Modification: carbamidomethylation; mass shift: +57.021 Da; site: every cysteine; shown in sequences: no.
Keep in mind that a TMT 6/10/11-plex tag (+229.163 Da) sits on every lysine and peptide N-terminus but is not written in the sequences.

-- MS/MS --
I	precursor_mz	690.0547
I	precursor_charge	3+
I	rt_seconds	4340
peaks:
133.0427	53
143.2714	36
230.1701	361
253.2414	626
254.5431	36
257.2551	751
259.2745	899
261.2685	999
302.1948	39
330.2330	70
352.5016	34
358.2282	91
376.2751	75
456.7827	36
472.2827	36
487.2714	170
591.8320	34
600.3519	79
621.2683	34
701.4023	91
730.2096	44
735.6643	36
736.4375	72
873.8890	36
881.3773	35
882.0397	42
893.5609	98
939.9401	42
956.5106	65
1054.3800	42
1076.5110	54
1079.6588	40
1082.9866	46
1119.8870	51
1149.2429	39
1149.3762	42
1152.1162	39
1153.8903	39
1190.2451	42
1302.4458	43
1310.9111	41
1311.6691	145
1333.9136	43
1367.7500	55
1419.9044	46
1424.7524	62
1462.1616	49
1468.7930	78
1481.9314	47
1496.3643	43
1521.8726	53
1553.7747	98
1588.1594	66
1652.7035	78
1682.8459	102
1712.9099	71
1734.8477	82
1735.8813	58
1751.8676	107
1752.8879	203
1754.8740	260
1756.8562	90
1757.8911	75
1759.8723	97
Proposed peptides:
- QEITCQSVCKK	90%
Explained intensity: 17%
Protein's organism: Mytilus galloprovincialis
Precursor neutral mass: 2067.142 Da
Order taken from the database: C5-Q6, C9-K10
Peaks accounted for: 230.17 -> whole tag, 487.27 -> b2, 893.56 -> y3, 701.40 -> b4, 358.23 -> b1, 600.35 -> b3, 1468.79 -> y8, 376.28 -> y1, 330.23 -> a1, 1367.75 -> y7, 1076.51 -> b7, 133.04 -> imm C(cam), 1079.66 -> y5

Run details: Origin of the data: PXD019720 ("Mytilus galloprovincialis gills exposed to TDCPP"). Sample origin: Mytilus galloprovincialis. Experimental condition: run type: fraction series; material: gills; mixed conditions: control, solvent control (acetone) and TDCPP 10 µg/L at 7 and 28 days; extract: high pH reversed-phase peptide fraction; fraction: fraction 6. The sample was digested using trypsin. The peptides were measured on LTQ Orbitrap Elite.